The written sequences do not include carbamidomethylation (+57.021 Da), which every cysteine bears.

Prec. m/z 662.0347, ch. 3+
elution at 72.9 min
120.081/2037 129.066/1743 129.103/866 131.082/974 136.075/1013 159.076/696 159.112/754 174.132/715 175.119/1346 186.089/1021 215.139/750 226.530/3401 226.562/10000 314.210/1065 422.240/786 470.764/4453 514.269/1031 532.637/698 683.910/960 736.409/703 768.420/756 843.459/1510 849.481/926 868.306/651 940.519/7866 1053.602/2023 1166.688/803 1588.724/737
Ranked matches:
#1 GAGTSMISLIIPPKDQISR, probability 99%
Chemical formula: C86H150N24O27S
Cleavages seen: 9 of 18
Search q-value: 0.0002
Order not shown by the fragments: G1-A2, S5-I7, S8-L9, P13-S18
Matched peaks: 175.119 y1 +R; 843.459 y7; 422.240 y7²⁺; 940.519 y8 +P; 470.764 y8²⁺; 1053.602 y9 +I; 1166.688 y10 +I; 683.910 y12²⁺ +SL; 849.481 y15²⁺ +SMI; 129.066 b2 +GA; 186.089 b3 +G; 131.082 int(GT-CO); 159.076 int(GT)

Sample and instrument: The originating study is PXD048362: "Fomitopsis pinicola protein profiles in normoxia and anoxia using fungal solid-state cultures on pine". Origin (species): Fomitopsis pinicola. Peptides were generated by digestion with trypsin. These spectra were measured on Orbitrap Exploris 480.